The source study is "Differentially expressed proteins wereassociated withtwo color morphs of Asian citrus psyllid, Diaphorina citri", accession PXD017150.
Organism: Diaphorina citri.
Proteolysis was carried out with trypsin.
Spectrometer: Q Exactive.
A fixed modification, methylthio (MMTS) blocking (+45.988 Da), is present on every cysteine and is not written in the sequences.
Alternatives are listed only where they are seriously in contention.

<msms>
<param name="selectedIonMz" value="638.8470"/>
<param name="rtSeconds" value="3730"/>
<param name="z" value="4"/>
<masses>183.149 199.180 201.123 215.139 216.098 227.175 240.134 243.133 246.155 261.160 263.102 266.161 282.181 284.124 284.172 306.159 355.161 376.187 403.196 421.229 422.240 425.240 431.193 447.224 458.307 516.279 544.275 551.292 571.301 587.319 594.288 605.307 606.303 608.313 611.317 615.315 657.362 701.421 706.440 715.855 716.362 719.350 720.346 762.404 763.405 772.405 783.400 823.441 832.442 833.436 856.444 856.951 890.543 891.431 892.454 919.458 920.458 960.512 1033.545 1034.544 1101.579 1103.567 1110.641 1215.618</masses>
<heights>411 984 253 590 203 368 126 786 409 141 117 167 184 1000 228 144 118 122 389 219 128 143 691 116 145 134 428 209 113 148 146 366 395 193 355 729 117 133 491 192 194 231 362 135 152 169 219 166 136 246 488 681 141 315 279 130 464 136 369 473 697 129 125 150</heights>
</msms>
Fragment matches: a(2) = 199.180, b(2) = 227.175, APA internal = 240.134, y(2)-18 = 266.161, IPA internal = 282.181, PAD internal = 284.124, y(2) = 284.172, DFI internal = 376.187, y(3) = 421.229, PADF internal = 431.193, ADFI internal = 447.224, PADFI internal = 544.275, y(9)^2 = 551.292, y(15)^3 = 571.301, y(10)^2 = 608.313, PAISQN internal = 611.317, PADFIA internal = 615.315, b(6) = 657.362, y(12)^2 = 715.855, y(12)^2 isotope = 716.362, y(6) = 762.404, y(13)-18^2 = 763.405, y(13)^2 = 772.405, y(15)^2 = 856.444, y(15)^2 isotope = 856.951, y(7) = 891.431, y(9) = 1101.579, y(10) = 1215.618
Top candidate: LIPADFIAPAISQNPIENNLHHK - 99%
Molecular formula: C116H182N32O33; Monoisotopic mass: 2551.3547 Da; Share of listed intensity explained: 50%; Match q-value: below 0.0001; Observed mass: 2551.359 Da